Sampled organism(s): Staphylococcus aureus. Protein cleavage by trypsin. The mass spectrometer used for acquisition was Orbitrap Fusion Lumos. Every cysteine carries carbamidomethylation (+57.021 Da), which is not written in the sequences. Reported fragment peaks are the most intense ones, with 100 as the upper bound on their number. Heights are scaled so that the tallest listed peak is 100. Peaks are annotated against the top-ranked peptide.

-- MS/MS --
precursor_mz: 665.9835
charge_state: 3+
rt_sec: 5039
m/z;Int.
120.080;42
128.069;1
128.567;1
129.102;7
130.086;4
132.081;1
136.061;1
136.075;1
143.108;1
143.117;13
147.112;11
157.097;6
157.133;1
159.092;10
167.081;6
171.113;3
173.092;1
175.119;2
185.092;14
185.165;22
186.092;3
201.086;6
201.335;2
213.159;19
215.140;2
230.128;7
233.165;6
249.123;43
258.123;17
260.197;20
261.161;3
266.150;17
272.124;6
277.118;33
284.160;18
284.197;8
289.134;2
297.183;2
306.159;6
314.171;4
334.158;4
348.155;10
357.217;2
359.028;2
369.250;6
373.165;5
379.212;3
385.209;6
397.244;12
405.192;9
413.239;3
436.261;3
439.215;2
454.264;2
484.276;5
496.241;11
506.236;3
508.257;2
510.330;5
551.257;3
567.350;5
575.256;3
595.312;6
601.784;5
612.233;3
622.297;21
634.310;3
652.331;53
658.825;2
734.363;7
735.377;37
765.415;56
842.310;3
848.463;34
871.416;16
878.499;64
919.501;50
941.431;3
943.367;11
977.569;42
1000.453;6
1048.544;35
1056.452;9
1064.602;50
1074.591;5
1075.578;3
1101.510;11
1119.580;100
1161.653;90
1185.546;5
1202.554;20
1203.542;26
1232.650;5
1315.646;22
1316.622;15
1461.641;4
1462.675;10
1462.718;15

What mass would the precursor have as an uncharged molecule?
The m/z less the proton mass (1.00728), all multiplied by 3, is 1994.929 Da.

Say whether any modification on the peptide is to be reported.
Modifications to report: none.

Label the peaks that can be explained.
147.112	y1 +K
260.197	y2 +I
734.363	y6
871.416	y7 +H
1000.453	y8 +E
1101.510	y9 +T
551.257	y9(2+)
1202.554	y10 +T
601.784	y10(2+)
1315.646	y11 +L
1462.718	y12 +F
277.118	b2 +FE
348.155	b3 +A
129.102	y1-18
130.086	y1-17
357.217	y3-18
1185.546	y10-17
249.123	a2
405.192	internal-AWF
120.080	imm. F
159.092	imm. W

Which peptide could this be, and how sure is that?
FEAWFLTTEHTEEDIK
ID confidence: secure
Lower-ranked matches: n/a

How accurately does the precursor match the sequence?
theoretical_mz=665.9827; error=+1.3 ppm.

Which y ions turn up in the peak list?
y1, y2, y6, y7, y8, y9, y10, y11 and y12.